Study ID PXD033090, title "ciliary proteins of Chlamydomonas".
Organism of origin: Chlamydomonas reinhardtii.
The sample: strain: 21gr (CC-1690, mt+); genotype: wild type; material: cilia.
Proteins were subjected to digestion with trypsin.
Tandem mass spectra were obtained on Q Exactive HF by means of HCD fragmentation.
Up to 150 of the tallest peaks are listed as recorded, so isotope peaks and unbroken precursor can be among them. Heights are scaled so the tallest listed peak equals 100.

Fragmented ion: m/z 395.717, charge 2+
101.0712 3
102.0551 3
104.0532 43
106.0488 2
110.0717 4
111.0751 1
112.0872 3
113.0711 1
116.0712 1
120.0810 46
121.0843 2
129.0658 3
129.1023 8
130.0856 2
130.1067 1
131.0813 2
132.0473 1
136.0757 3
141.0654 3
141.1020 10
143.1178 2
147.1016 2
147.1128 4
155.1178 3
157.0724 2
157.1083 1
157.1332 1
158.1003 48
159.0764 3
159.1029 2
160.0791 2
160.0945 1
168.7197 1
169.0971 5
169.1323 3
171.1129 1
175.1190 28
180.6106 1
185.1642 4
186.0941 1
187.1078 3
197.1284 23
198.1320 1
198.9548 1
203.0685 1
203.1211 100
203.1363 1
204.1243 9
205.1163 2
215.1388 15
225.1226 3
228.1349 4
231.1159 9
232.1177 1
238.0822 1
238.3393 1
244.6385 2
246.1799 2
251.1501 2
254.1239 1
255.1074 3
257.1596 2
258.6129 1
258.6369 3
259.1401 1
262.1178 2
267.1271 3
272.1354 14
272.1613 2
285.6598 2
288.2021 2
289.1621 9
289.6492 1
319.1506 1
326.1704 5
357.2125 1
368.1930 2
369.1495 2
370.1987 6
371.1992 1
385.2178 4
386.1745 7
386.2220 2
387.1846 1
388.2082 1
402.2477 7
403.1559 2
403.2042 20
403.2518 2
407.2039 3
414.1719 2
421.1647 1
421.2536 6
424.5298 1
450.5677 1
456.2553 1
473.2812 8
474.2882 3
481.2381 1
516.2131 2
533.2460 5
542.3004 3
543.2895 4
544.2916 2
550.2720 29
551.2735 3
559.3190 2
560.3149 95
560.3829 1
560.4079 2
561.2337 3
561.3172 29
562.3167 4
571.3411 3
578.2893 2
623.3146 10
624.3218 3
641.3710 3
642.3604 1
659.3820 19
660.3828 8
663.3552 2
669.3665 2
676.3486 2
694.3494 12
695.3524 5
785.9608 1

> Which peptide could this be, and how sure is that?
MVSALNR [secure]

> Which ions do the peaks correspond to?
a_2 (203.1211); y_5 (560.3149); M immonium (104.0532); y_1 (175.1190); y_6 (659.3820); y_2-NH3 (272.1354); y_2 (289.1621); a_2 iso1 (204.1243); b_2 (231.1159); y_6 iso1 (660.3828); y_4 (473.2812); y_3 (402.2477); internal VS-H2O (169.0971); y_3-NH3 (385.2178); internal LN (228.1349); y_5-NH3 (543.2895); y_4 iso1 (474.2882); internal SA (159.0764); internal SA-H2O (141.0654); R-NH3 immonium (112.0872); y_5-H2O (542.3004); y_6-H2O (641.3710); internal VS (187.1078); internal SA-CO (131.0813); y_3 iso1 (403.2518); internal SAL (272.1613); y_5-NH3 iso1 (544.2916); y_3-NH3 iso1 (386.2220); y_1-H2O (157.1083); y_6-NH3 (642.3604); y_4-NH3 (456.2553); b_2 iso1 (232.1177)

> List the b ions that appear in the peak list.
b2.